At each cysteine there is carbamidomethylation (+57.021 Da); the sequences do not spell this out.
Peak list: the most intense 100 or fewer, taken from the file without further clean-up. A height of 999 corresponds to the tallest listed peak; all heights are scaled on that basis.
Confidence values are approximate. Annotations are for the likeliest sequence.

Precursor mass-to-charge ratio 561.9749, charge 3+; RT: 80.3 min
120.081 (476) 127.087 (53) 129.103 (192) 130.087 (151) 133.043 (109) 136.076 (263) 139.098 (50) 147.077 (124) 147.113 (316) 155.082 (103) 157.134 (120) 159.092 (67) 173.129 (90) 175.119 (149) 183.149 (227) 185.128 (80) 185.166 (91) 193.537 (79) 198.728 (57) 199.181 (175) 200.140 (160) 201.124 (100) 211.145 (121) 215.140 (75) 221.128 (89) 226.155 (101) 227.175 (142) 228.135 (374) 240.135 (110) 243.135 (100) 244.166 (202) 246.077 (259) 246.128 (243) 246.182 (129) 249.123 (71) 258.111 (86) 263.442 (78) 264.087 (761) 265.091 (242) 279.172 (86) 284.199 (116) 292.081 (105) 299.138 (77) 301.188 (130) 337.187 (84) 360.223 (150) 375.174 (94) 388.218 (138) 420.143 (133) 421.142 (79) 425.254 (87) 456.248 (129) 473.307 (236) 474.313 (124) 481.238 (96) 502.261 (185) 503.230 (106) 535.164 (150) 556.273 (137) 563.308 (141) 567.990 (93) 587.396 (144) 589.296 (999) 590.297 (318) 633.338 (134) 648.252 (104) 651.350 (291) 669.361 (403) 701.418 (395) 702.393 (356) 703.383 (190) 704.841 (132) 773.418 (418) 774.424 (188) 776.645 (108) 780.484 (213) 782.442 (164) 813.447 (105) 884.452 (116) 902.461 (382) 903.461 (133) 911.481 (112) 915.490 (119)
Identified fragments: a2 (127.087) | y1-18 (129.103) | y1-17 (130.087) | y1 (147.113) | b2 (155.082) | y2-18 (226.155) | y2 (244.166) | internal-PGGS (299.138) | y3 (301.188) | y4 (388.218) | y5 (502.261) | b7 (556.273) | y6 (589.296) | y6 13C (590.297) | b8-18 (651.350) | b8 (669.361) | y8 (773.418) | y8 13C (774.424) | b9 (782.442) | y9-18 (884.452) | y9 (902.461) | y9 13C (903.461) | b10 (911.481)
Likeliest peptide: GPGGSSLLIEALSNSGPK - very strong, 99%
Modified residues: none; Monoisotopic mass: 1682.8839 Da; Precursor error: +11.2 ppm; Share of listed intensity explained: 36%; Bonds covered: 11 of 17; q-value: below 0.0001; Neutral mass: 1682.903 Da

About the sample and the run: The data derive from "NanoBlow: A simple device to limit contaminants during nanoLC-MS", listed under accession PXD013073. Sample origin: Mus musculus. The sample: material: brain tryptic digest; dose: 100 ng peptide injected. Protease: trypsin. Peptides were fragmented with HCD and the spectra were recorded on Q Exactive.